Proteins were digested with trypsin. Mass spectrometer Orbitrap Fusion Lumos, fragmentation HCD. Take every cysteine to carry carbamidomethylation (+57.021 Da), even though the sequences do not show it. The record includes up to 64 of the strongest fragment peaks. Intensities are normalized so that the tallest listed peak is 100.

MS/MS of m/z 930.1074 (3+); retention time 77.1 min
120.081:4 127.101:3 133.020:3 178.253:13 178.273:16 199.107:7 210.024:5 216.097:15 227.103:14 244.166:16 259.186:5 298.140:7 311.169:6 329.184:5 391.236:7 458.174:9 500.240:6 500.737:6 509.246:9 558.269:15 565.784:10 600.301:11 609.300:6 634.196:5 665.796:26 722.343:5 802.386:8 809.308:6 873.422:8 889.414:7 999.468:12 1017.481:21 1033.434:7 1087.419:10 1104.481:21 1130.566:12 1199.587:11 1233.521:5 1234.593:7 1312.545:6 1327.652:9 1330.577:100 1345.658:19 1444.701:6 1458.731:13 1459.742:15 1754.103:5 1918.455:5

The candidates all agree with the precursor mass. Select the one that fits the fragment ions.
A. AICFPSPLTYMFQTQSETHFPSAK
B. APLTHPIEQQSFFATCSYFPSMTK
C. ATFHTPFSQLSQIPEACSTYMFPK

Candidate C, ATFHTPFSQLSQIPEACSTYMFPK. Matched b and y ion counts: 0 for A, 1 for B and 19 for C.

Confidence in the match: 99%
Fragment ions: y2 (244.166); y3 (391.236); y7 (873.422); y8 (1033.434); y9 (1104.481); y10 (1233.521); y11 (1330.577); y11 2+ (665.796); y12 2+ (722.343); b5 (558.269); b7 (802.386); b8 (889.414); b9 (1017.481); b9 2+ (509.246); b10 (1130.566); b10 2+ (565.784); b11 2+ (609.300); b12 (1345.658); b13 (1458.731); y11-H2O (1312.545); b9-H2O (999.468); b9-H2O 2+ (500.240); b9-NH3 2+ (500.737); b11-H2O (1199.587); b11-H2O 2+ (600.301); b12-H2O (1327.652); int TP (199.107); int SQ (216.097); int PE (227.103); int PEA (298.140); int SQL (329.184); int PEAC (458.174); F immonium (120.081); b13 13C (1459.742)